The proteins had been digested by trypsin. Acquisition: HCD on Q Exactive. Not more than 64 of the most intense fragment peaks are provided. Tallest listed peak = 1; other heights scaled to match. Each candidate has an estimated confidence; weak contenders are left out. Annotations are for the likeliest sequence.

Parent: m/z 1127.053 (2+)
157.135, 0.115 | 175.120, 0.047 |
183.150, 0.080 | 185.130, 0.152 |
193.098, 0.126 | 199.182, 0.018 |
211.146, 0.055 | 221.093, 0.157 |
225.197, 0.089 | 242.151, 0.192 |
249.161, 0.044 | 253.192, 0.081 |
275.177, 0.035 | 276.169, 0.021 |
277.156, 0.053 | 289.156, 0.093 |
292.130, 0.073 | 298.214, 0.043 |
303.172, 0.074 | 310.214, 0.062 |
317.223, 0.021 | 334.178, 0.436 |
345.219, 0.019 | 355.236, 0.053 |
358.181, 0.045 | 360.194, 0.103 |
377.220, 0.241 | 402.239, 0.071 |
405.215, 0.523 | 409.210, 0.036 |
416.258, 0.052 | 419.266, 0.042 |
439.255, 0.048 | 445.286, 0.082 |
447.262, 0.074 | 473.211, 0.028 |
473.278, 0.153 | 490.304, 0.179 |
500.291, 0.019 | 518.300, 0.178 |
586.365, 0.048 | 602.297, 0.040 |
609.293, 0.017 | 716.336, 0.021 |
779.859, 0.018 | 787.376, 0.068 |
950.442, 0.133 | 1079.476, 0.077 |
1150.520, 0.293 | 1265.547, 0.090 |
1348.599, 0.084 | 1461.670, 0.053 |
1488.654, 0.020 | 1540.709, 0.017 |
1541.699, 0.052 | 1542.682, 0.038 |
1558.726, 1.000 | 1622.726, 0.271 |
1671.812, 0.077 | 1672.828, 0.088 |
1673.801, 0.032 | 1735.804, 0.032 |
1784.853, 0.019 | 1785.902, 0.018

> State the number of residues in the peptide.
19 residues long.

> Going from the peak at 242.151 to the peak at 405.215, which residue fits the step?
Spacing 163.064 -> tyrosine (Y), residue mass 163.063.

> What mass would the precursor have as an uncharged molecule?
That works out to 2252.091 Da: (m/z − 1.00728) × 2.

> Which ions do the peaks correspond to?
175.12 y1, 276.17 y2, 602.30 y4, 716.34 y5, 787.38 y6, 950.44 y7, 1079.48 y8, 1150.52 y9, 1265.55 y10, 1622.73 y13, 1735.80 y14, 185.13 b2, 242.15 b3, 405.22 b4, 518.30 b5, 1461.67 y12-64, 1558.73 y13-64, 1671.81 y14-64, 500.29 b5-18, 157.14 a2, 377.22 a4, 490.30 a5, 334.18 int IGY, 358.18 int PLM[+15.9949], 447.26 int IGYL, 473.21 int PLM[+15.9949]D, 1672.83 y14-64 13C

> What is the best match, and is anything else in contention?
AIGYLIPLM[+15.9949]DAEYANYYTR
Probability correct: 99%

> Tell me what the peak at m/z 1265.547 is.
Ion y10 is the peak at m/z 1265.547: the last 10 residues (DAEYANYYTR), charge 1+.

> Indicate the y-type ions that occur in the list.
y1, y2, y4, y5, y6, y7, y8, y9, y10, y13 and y14.